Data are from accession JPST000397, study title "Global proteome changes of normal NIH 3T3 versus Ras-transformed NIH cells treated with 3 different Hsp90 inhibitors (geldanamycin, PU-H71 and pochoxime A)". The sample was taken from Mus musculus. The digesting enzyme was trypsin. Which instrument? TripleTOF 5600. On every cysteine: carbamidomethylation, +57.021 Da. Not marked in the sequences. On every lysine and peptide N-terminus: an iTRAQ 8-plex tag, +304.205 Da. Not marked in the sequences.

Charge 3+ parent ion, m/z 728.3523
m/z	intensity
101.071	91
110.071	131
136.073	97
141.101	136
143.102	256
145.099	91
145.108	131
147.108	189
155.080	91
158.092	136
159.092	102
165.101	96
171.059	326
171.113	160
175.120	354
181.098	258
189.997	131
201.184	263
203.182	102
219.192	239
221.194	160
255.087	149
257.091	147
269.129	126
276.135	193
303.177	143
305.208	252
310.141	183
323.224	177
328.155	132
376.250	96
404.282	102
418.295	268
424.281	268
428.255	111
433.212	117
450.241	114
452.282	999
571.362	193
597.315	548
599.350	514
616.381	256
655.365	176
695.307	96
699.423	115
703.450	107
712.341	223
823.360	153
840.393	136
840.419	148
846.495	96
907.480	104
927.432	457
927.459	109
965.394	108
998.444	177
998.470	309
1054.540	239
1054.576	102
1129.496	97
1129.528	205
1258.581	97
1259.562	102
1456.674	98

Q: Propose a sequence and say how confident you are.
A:
- FFQPTEMASQDFFQR [almost certain]

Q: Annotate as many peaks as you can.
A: Q immonium = 101.071 | y1-NH3 = 158.092 | y1 = 175.120 | int(FQ) = 276.135 | y2 = 303.177 | a1 = 424.281 | y3 = 450.241 | b1 = 452.282 | a2 = 571.362 | y4 = 597.315 | b2 = 599.350 | y5-NH3 = 695.307 | y5 = 712.341 | y6 = 840.393 | y7 = 927.432 | y8 = 998.470 | b6 = 1054.540 | y9 = 1129.496